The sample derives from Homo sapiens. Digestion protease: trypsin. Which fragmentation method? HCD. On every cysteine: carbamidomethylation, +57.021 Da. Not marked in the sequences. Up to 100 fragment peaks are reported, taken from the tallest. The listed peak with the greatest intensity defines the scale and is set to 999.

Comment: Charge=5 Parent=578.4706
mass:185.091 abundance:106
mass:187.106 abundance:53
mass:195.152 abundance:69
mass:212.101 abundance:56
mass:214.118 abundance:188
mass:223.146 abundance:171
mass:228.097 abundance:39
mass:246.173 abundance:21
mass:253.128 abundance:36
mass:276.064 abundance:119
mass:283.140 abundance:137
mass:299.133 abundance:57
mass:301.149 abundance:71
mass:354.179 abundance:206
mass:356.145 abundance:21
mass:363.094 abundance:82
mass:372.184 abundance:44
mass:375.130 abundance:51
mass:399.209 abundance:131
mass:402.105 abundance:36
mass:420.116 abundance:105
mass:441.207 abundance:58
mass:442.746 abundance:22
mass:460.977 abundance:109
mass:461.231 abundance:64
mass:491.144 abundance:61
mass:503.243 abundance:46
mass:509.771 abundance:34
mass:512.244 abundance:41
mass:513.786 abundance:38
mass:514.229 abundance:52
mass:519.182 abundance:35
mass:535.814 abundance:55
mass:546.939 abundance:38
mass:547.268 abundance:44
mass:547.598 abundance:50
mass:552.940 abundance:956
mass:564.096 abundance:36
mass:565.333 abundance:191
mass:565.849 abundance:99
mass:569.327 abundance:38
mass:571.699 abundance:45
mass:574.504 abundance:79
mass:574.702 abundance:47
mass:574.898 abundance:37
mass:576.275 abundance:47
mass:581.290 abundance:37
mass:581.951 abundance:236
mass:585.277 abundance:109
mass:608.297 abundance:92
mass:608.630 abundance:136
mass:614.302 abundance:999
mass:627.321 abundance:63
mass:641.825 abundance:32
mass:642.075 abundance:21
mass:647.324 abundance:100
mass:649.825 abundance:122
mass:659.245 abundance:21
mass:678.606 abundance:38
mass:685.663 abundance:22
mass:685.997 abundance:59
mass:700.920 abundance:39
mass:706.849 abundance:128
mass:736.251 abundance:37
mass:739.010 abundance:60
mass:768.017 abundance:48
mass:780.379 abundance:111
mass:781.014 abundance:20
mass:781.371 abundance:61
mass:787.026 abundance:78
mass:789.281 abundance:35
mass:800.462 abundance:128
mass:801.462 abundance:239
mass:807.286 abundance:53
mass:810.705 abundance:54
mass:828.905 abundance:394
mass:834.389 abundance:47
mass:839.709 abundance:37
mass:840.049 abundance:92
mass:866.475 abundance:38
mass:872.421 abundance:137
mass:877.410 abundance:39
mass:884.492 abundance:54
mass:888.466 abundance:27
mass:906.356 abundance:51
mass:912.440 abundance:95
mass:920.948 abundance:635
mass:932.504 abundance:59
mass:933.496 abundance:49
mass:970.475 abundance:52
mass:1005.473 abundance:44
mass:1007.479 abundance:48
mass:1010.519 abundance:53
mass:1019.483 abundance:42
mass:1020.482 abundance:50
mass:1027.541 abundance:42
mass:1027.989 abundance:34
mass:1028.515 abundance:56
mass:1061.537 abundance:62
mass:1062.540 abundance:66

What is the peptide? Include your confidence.
(+43.01)-VASASAGSCDVPSPFNHRPGSHLDSHR (99%)

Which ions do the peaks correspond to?
614.302 is y16 3+; 552.940 is y14 3+; 920.948 is y16 2+; 828.905 is y14 2+; 581.951 is y15 3+; 354.179 is b4-H2O; 214.118 is b2; 283.140 is b3-H2O; 872.421 is y15 2+; 399.209 is y3; 706.849 is y12 2+; 649.825 is y11 2+; 276.064 is int. CD; 780.379 is y13 2+; 185.091 is int. PS; 420.116 is int. GSCD; 647.324 is y17 3+; 912.440 is y16-NH3 2+; 840.049 is y23 3+ iso1; 363.094 is int. SCD; 787.026 is y21 3+; 301.149 is b3; 627.321 is y5; 739.010 is y19 3+; 441.207 is b5-H2O; 810.705 is y22 3+; 514.229 is y4; 970.475 is y17 2+; 375.130 is int. CDV; 768.017 is y20 3+; 834.389 is y7-NH3; 503.243 is y9 2+; 1005.473 is y9; 372.184 is b4; 512.244 is b6-H2O; 581.290 is y10 2+; 839.709 is y23 3+; 1027.989 is y18 2+; 685.663 is y18 3+

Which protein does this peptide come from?
Drebrin (DBN1, Q16643), residues 300 to 326.

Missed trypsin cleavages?
None present.

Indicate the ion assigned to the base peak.
The ion y16 3+ gives the peak at m/z 614.302; it corresponds to the last 16 residues (PSPFNHRPGSHLDSHR), charge 3+.

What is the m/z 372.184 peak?
m/z 372.184 is identified as b4, representing the first 4 residues (VASA), charge 1+.